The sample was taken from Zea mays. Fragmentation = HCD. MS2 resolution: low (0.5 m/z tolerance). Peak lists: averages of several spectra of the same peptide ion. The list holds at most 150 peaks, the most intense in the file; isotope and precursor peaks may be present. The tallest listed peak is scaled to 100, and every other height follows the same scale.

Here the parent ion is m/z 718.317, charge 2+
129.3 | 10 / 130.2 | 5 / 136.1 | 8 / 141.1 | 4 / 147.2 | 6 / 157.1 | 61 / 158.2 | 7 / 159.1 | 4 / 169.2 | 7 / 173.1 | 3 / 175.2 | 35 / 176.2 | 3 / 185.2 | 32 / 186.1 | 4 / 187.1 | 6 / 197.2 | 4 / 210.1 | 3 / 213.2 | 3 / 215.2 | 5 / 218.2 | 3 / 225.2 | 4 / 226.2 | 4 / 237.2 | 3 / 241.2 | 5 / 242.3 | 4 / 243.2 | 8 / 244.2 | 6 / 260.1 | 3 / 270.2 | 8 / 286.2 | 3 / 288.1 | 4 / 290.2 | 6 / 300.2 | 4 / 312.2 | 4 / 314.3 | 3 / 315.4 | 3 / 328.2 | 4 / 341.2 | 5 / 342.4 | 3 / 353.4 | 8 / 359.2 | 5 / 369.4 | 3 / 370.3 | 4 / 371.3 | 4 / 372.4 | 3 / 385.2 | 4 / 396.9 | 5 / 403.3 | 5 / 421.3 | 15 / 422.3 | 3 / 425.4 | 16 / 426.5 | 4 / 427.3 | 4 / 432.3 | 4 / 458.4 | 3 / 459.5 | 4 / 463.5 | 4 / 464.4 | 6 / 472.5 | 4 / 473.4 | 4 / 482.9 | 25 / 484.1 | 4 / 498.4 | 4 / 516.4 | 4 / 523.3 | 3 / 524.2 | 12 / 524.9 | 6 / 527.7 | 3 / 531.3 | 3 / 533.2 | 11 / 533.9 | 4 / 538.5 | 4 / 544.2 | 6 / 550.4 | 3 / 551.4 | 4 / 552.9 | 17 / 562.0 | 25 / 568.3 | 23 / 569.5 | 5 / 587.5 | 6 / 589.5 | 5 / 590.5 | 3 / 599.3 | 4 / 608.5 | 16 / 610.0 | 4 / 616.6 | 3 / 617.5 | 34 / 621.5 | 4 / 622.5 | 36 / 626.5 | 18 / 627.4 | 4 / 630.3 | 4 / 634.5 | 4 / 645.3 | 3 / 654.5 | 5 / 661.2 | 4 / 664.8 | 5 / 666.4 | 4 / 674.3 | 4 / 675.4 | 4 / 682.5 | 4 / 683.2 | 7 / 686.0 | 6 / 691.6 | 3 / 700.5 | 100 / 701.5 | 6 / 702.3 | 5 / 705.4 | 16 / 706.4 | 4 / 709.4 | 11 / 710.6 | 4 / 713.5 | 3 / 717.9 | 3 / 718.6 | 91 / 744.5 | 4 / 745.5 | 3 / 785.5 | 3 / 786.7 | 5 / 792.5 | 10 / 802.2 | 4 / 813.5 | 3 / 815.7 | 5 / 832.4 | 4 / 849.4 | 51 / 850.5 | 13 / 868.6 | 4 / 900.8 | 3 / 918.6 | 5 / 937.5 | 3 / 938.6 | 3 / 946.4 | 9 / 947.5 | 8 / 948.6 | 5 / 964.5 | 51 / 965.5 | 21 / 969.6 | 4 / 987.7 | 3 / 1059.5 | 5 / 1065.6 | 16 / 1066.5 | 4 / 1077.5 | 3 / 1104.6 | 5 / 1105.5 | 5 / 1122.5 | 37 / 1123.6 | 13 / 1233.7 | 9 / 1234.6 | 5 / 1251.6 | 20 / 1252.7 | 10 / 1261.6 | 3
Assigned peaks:
| m/z | ion |
|---|---|
| 157.1 | a2 or y1-H2O |
| 175.2 | y1 |
| 185.2 | b2 |
| 290.2 | y2 |
| 314.3 | b3 |
| 353.4 | b4-H2O |
| 371.3 | b4 |
| 403.3 | y3-H2O |
| 421.3 | y3 |
| 422.3 | y3 isotope |
| 425.4 | y7++ |
| 482.9 | y8++ |
| 533.2 | y9++ |
| 552.9 | y10-H2O++ |
| 562.0 | y10++ |
| 568.3 | y4 |
| 569.5 | y4 isotope |
| 617.5 | y11-H2O++ |
| 626.5 | y11++ or b7-H2O |
| 705.4 | y5 |
| 706.4 | y5 isotope |
| 709.4 | p-H2O++ |
| 713.5 | b8-H2O |
| 792.5 | y6 |
| 849.4 | y7 |
| 850.5 | y7 isotope |
| 946.4 | y8-H2O |
| 964.5 | y8 |
| 965.5 | y8 isotope |
| 1065.6 | y9 |
| 1066.5 | y9 isotope |
| 1122.5 | y10 |
| 1123.6 | y10 isotope |
| 1233.7 | y11-H2O or a12 |
| 1251.6 | y11 |
| 1252.7 | y11 isotope |
| 1261.6 | b12 |
Assignment: ALEGTN(deam)GSHFMDR [firm, 99%]
Mods: deamidation on N6; Share of listed intensity explained: 47%; Stretches of unproven order: A1-L2